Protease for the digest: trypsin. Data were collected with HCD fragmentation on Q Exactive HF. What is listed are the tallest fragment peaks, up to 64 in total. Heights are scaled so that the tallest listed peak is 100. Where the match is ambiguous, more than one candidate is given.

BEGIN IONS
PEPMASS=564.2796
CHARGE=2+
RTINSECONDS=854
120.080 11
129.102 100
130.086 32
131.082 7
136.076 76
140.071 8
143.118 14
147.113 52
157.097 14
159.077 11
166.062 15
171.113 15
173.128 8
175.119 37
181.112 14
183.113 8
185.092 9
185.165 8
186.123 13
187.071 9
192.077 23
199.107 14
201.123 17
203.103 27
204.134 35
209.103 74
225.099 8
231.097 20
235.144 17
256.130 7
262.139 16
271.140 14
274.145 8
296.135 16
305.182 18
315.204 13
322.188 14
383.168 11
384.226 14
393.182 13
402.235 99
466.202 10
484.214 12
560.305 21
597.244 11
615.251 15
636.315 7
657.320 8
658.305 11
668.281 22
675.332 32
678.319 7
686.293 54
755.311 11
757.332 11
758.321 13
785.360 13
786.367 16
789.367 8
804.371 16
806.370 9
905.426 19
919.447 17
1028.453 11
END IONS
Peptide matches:
* AHLQEGVMDK (confidence 0.99)
Modifications: none | Chemical formula: C47H78N14O16S | Intensity explained: 27% | Bond coverage: 7 of 9
Labelled peaks: y1-18 at 129.102 | y1-17 at 130.086 | y1 at 147.113 | a2 at 181.112 | b2 at 209.103 | y2 at 262.139 | b3 at 322.188 | y3 at 393.182 | b6 at 636.315 | y6 at 678.319 | y7 at 806.370 | y8 at 919.447
Probably mixed in: TGHSTMAVTEDGTPTGK (3+, m/z 563.93): b2 at 159.077 | y2 at 204.134 | b3 at 296.135 | y3 at 305.182 | b4 at 383.168 | y4 at 402.235 | b5 at 484.214 | y6 at 560.305 | y7 at 675.332 | b7 at 686.293 | b8 at 785.360 | y8 at 804.371 | y9 at 905.426